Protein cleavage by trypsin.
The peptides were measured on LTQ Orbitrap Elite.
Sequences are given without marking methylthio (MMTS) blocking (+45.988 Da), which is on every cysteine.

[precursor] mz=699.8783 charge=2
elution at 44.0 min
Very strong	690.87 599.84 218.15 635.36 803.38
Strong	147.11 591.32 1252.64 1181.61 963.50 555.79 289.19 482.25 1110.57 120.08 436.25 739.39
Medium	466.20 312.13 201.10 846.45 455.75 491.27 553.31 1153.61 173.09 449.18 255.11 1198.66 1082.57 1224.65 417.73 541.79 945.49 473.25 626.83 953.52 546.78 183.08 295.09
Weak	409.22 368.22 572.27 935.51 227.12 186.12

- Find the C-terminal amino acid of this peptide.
  K = lysine.

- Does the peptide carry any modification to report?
  The answer is no.

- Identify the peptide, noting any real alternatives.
  EAPVRPNAQFAAK - 99%

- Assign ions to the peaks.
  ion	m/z
Imm-F	120.08
y1	147.11
a2	173.09
b2-H2O	183.08
y2	218.15
y3	289.19
b8-H2O^2	409.22
y4	436.25
b9-H2O^2	473.25
b9^2	482.25
b10-H2O^2	546.78
b5	553.31
b10^2	555.79
y11^2	599.84
b12^2	626.83
y6	635.36
p-H2O^2	690.87
y8	846.45
a9	935.51
b9-H2O	945.49
b9	963.50
a10	1082.57
b10	1110.57
a11	1153.61
b11	1181.61
y11	1198.66
a12	1224.65
b12	1252.64